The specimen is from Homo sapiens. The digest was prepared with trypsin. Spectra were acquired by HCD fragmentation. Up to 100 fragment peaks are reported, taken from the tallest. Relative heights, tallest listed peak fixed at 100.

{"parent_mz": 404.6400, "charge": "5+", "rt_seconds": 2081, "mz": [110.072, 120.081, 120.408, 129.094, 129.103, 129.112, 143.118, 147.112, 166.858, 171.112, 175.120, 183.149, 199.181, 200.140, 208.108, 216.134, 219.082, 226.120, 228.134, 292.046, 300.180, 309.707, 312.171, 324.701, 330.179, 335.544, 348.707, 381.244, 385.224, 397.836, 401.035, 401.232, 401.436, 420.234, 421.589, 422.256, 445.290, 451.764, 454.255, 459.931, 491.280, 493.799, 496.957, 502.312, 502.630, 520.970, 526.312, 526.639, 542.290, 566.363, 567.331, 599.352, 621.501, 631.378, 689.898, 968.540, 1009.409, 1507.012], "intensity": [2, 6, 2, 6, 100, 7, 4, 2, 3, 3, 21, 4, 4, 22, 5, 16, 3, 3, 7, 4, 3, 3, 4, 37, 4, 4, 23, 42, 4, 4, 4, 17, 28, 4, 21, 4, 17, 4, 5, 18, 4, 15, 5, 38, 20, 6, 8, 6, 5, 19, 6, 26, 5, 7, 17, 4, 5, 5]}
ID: SKNLAKDMKNKLGIFRR [high, 99%]
Modifications: none
Chemical formula: C88H155N29O23S
Protein match: Regulator of G-protein signaling 3 (RGS3, P49796)
Position in protein: 1024-1040
Taxon: Homo sapiens
Neutral mass: 2018.164 Da
Peak identities: y1 at 175.120 | y5^2 at 324.701 | y6^2 at 381.244 | y7^2 at 445.290 | y8^2 at 502.312 | y9^2 at 566.363 | y10^3 at 421.589 | y11^3 at 459.931 | y12^3 at 502.630 | y13^3 at 526.312 | b2 at 216.134 | b3 at 330.179 | b11^3 at 420.234 | y5-NH3 at 631.378 | y8-NH3^2 at 493.799 | b3-H2O at 312.171 | p-H2O^5 at 401.035 | p-NH3^5 at 401.232 | LG-CO internal at 143.118 | LG internal at 171.112 | AK internal at 200.140 | NL internal at 228.134 | Imm-F at 120.081 | p-NH3^5 13C at 401.436